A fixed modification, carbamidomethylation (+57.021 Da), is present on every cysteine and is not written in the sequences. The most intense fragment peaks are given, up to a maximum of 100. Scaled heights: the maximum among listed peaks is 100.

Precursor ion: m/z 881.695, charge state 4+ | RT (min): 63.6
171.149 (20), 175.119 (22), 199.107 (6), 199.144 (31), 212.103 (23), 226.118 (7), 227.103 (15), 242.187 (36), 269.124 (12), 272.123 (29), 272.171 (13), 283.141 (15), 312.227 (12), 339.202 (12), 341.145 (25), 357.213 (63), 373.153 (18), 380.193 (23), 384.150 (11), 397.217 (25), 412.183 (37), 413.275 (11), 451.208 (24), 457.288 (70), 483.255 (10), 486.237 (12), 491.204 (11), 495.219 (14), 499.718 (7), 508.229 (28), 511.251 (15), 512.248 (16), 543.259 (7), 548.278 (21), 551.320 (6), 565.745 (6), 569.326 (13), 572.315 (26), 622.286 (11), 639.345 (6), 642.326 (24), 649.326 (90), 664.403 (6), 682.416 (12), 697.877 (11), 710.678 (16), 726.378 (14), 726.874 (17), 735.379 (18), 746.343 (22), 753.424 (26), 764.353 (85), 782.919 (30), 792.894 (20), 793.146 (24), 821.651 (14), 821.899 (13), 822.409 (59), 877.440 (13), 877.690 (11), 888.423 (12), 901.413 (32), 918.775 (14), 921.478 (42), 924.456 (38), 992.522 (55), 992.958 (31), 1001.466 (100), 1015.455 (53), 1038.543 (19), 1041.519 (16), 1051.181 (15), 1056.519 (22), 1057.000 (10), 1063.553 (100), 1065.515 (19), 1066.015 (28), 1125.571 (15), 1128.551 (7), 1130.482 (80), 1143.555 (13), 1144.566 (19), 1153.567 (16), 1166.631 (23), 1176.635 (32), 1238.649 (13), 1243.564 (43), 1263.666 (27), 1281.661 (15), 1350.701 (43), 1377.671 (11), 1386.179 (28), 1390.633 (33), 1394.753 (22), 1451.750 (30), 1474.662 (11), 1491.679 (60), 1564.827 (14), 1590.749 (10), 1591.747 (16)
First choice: LKDPNGKPSGMIGVKPENAVTFIDNHDTGSTQR
Posterior probability: 0.99
Calculated mass: 3522.7525 Da
Explained intensity: 57%
Protein match: Alpha-amylase (KK1_027256, A0A151S840)
Measured neutral mass: 3522.751 Da
Order not fixed by the main ion series: L1-K2, P4-K7, P8-M11, G13-V14, P16-E17, N18-A19, G29-Q32
Assigned peaks: 175.119: y1, 199.107: int. PE-CO, 212.103: int. PN, 227.103: int. PE, 242.187: b2, 269.124: int. PNG, 339.202: b3-H2O, 341.145: int. PEN, 357.213: b3, 373.153: int. PSGM, 384.150: int. DPNG, 397.217: int. PNGK, 412.183: int. PENA, 451.208: y8++, 486.237: int. PSGMI, 499.718: y9-NH3++, 508.229: y9++, 511.251: int. PENAV, 543.259: int. PSGMIG, 548.278: y5, 565.745: y10++, 622.286: y11++, 649.326: y6, 697.877: b14++, 710.678: y19+++, 746.343: y13++, 753.424: b7, 764.353: y7, 877.440: p-NH3++++, 877.690: p-NH3++++ 13C, 888.423: y16++, 901.413: y8, 924.456: y26+++, 992.958: y18-NH3++, 1001.466: y18++, 1015.455: y9, 1056.519: y30+++, 1057.000: y19-NH3++, 1065.515: y19++, 1066.015: y19++ 13C, 1125.571: b11, 1130.482: y10, 1143.555: y21++, 1238.649: b12, 1243.564: y11, 1377.671: y26-NH3++, 1386.179: y26++, 1390.633: y12, 1394.753: b14, 1474.662: y13-NH3, 1491.679: y13, 1590.749: y14, 1591.747: y14 13C

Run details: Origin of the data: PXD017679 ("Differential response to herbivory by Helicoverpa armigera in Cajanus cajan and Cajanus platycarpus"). The sample comes from Cajanus cajan. The sample: material: leaf. Proteolysis: trypsin. Spectra from Q Exactive HF.